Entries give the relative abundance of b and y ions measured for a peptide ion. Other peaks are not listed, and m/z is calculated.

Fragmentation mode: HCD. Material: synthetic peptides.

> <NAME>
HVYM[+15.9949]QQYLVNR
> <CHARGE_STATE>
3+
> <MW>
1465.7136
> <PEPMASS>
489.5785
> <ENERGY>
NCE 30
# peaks
175.12		52 "y1"
237.13		19 "b2"
274.12		22 "b4^2"
289.16		20 "y2"
338.15		30 "b5^2"
388.23		66 "y3"
400.20		36 "b3"
402.18		5 "b6^2"
501.31		89 "y4"
547.23		42 "b4"
664.38		100 "y5"
675.29		14 "b5"
792.44		13 "y6"
803.35		17 "b6"
END

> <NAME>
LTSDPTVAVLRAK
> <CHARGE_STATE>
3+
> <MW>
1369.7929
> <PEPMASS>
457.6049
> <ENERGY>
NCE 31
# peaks
147.11		31 "y1"
215.14		36 "b2"
374.25		8 "y3"
477.81		100 "y9^2"
487.34		22 "y4"
535.32		11 "y10^2"
578.84		35 "y11^2"
586.40		24 "y5"
629.36		40 "y12^2"
657.44		69 "y6"
756.51		24 "y7"
857.56		12 "y8"
954.61		17 "y9"
END

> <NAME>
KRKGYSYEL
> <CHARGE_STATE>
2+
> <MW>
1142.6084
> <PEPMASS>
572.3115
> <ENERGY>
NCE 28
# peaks
132.10		3 "y1"
261.14		3 "y2"
285.20		2 "b2"
317.20		1 "b5^2"
360.71		1 "b6^2"
413.30		1 "b3"
424.21		2 "y3"
442.24		17 "b7^2"
470.32		1 "b4"
506.76		100 "b8^2"
508.26		1 "y8^2"
511.24		1 "y4"
633.38		6 "b5"
720.42		4 "b6"
859.42		3 "y7"
883.48		15 "b7"
1012.52		7 "b8"
1015.52		1 "y8"
END

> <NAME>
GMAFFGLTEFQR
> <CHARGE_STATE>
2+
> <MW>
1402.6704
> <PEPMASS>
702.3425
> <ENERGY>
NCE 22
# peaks
175.12		7 "y1"
189.07		16 "b2"
260.11		37 "b3"
303.18		7 "y2"
397.21		2 "y6^2"
407.17		26 "b4"
450.25		11 "y3"
499.26		8 "y8^2"
554.24		22 "b5"
572.79		22 "y9^2"
579.29		19 "y4"
608.31		12 "y10^2"
611.26		6 "b6"
680.34		45 "y5"
724.35		11 "b7"
793.42		15 "y6"
825.40		4 "b8"
850.44		100 "y7"
954.44		3 "b9"
997.51		69 "y8"
1101.51		2 "b10"
1144.58		16 "y9"
1215.62		9 "y10"
1229.57		2 "b11"
END

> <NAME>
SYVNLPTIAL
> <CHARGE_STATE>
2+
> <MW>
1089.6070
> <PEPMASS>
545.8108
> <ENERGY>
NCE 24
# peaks
132.10		100 "y1"
203.14		59 "y2"
251.10		24 "b2"
514.32		90 "y5"
577.30		51 "b5"
775.40		19 "b7"
888.48		41 "b8"
END

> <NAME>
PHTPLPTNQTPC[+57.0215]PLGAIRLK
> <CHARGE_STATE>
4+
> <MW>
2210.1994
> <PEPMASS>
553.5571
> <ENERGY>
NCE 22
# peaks
147.11		2 "y1"
235.12		10 "b2"
273.66		5 "b5^2"
322.18		9 "b6^2"
336.17		3 "b3"
372.71		13 "b7^2"
375.56		10 "y10^3"
409.24		5 "y11^3"
429.73		10 "b8^2"
433.22		2 "b4"
434.29		3 "y8^2"
451.93		2 "y12^3"
489.94		7 "y13^3"
493.76		16 "b9^2"
544.28		34 "b10^2"
546.30		39 "b5"
555.98		32 "y15^3"
562.83		100 "y10^2"
613.36		38 "y11^2"
651.34		2 "b18^3"
657.44		10 "y6"
659.70		2 "y18^3"
672.82		3 "b12^2"
677.39		21 "y12^2"
734.41		22 "y13^2"
744.40		11 "b7"
784.93		10 "y14^2"
833.46		5 "y15^2"
867.58		4 "y8"
986.51		2 "b9"
END

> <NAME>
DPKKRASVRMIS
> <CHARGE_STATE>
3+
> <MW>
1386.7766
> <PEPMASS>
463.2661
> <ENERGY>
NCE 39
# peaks
106.05		47 "y1"
213.09		4 "b2"
219.13		4 "y2"
341.18		2 "b3"
460.26		6 "y8^2"
506.28		3 "y4"
524.31		58 "y9^2"
588.36		100 "y10^2"
636.88		15 "y11^2"
692.38		3 "y6"
763.41		6 "y7"
END

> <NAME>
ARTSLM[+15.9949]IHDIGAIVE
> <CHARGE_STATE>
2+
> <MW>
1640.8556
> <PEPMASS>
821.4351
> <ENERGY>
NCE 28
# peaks
148.06		3 "y1"
247.13		6 "y2"
360.21		1 "y3"
463.75		3 "b8^2"
521.26		21 "b9^2"
577.80		15 "b10^2"
606.31		33 "b11^2"
641.83		100 "b12^2"
676.34		2 "b6"
698.37		52 "b13^2"
747.91		23 "b14^2"
789.43		17 "b7"
853.44		3 "y8"
926.49		4 "b8"
966.53		1 "y9"
1041.51		4 "b9"
1154.60		4 "b10"
1211.62		1 "b11"
1282.66		3 "b12"
END